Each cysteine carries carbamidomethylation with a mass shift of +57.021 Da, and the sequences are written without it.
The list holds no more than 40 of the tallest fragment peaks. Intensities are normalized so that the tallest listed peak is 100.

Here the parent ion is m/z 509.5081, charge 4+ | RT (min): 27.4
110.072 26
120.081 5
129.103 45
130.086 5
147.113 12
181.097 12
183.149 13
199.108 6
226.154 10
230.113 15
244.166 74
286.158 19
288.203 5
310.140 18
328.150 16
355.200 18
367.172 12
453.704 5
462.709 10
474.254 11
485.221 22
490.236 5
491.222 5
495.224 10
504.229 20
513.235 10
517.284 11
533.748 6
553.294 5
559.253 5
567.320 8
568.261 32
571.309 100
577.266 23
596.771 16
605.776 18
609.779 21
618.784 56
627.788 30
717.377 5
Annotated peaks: y(1) = 147.113, y(2) = 244.166, y(4) = 474.254, y(5) = 571.309, y(5)^2 = 286.158, b(2) = 230.113, b(3) = 367.172, b(8)^2 = 485.221, b(9)^2 = 533.748, b(10)^2 = 577.266, b(11)^2 = 627.788, y(1)-H2O = 129.103, y(1)-NH3 = 130.086, y(2)-H2O = 226.154, y(3)-H2O = 355.200, y(5)-H2O = 553.294, b(10)-H2O^2 = 568.261, b(11)-H2O^2 = 618.784, int TP-H2O = 181.097, int TP = 199.108, int PTE-H2O = 310.140, int PTE = 328.150, imm H = 110.072
Putative peptide: TQHETTRDPSTPLPTEPK
Reliability: firm, 99%
Chemical formula: C86H139N25O32 | Intensity explained: 77% | Bond coverage: 10 of 17 | Order taken from the database: T1-Q2, E4-D8, P12-L13, T15-E16

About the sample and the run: Sample from Homo sapiens. Recorded for this sample: run type: fraction series; material: kidney cortex biopsy, pooled; fraction: gel slice 11. Enzyme used for proteolysis: trypsin. Mass spectrometer: Q Exactive HF.